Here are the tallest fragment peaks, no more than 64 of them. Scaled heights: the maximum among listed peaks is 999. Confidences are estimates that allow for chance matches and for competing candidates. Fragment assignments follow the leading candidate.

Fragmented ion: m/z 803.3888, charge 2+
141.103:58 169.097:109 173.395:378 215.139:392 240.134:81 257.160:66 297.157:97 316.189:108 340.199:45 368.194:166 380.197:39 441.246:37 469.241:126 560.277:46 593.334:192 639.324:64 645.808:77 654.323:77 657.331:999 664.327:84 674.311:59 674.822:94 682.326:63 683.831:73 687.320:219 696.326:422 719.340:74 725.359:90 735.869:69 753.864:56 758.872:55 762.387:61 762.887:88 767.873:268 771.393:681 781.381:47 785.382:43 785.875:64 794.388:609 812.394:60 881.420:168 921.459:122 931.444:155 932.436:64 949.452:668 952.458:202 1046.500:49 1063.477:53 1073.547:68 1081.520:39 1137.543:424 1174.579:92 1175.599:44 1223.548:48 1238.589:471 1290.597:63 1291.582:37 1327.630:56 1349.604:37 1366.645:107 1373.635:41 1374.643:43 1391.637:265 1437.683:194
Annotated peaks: 215.139 = y2 +PV, 316.189 = y3 +T, 560.277 = y5 +PM[Oxidation], 657.331 = y6 +P, 794.388 = y7 +H, 881.420 = y8 +S, 952.458 = y9 +A, 1137.543 = y11 +GQ, 1238.589 = y12 +T, 1366.645 = y13 +Q, 683.831 = y13 2+, 1437.683 = y14 +A, 719.340 = y14 2+, 767.873 = y15 2+ +P, 169.097 = b2 +AP, 240.134 = b3 +A, 368.194 = b4 +Q, 469.241 = b5 +T, 654.323 = b7 +GQ, 725.359 = b8 +A, 812.394 = b9 +S, 949.452 = b10 +H, 1046.500 = b11 +P, 1290.597 = b13 +PM[Oxidation], 645.808 = b13 2+, 1391.637 = b14 +T, 696.326 = b14 2+, 593.334 = y6-CH4SO, 639.324 = y6-H2O, 1073.547 = y11-CH4SO, 1349.604 = y13-NH3, 674.822 = y13-H2O 2+, 735.869 = y15-CH4SO 2+, 758.872 = y15-H2O 2+, 931.444 = b10-H2O, 932.436 = b10-NH3, 1373.635 = b14-H2O, 687.320 = b14-H2O 2+, 141.103 = a2, 340.199 = a4, 441.246 = a5, 921.459 = a10, 771.393 = prec-CH4SO 2+, 297.157 = PAQ internal, 1374.643 = b14-H2O 13C
ID: APAQTGQASHPPM[Oxidation]TPV
Posterior probability: 0.95
Molecular formula: C68H108N20O23S
Calculated mass: 1604.7617 Da
Error: +0.8 ppm
Share of listed intensity explained: 86%
Bonds covered: 12 of 15
Protein match: Succinate-acetate/proton symporter SatP (satP, A0A0D8FSR3)
Species: Ferrimicrobium acidiphilum
Measured neutral mass: 1604.763 Da
Termini: one end was not made by the enzyme
Residues the ladder does not order: G6-Q7, P12-M13, P15-V16

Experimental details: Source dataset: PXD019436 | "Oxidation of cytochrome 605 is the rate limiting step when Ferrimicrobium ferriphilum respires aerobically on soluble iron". Sample: Ferrimicrobium acidiphilum DSM 19497. The sample: run type: fraction series; strain: DSM 19497; material: cells; fraction: basic reverse phase fraction 04. The peptides come from proteins digested with trypsin. Peptides were fragmented with HCD and the spectra were recorded on Orbitrap Fusion.